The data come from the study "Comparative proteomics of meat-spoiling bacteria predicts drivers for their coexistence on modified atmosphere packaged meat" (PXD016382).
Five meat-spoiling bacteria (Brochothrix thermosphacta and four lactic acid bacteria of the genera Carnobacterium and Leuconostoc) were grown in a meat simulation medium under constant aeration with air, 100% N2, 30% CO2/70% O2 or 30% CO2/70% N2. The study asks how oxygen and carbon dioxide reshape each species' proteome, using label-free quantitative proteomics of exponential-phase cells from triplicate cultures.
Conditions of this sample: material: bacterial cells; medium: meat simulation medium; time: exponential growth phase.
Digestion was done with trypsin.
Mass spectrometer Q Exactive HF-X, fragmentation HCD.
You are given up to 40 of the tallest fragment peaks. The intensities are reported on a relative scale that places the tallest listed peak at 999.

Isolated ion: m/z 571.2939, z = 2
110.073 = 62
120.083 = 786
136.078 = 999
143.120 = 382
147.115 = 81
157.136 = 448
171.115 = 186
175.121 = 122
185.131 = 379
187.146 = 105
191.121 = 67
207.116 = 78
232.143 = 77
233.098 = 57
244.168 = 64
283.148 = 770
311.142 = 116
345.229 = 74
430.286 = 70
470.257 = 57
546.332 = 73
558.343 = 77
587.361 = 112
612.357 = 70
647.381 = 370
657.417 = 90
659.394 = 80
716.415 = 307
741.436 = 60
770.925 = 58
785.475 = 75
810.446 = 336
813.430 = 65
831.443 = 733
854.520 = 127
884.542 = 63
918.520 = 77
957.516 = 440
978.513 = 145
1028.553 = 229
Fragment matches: y1 175.121 | y2 232.143 | y3 345.229 | y5 558.343 | y6 659.394 | y7 716.415 | y8 831.443 | y9 978.513 | b2 311.142 | y8-H2O 813.430 | a2 283.148 | LG-CO internal 143.120 | LG internal 171.115 | imm F 120.083 | imm Y 136.078
Potential peptides:
* YFN(deam)GTNVLGR	confident
Formula: C51H76N14O16 | Precursor mass error: +14.8 ppm | Matched intensity: 57% | Cleavages seen: 8 of 9 | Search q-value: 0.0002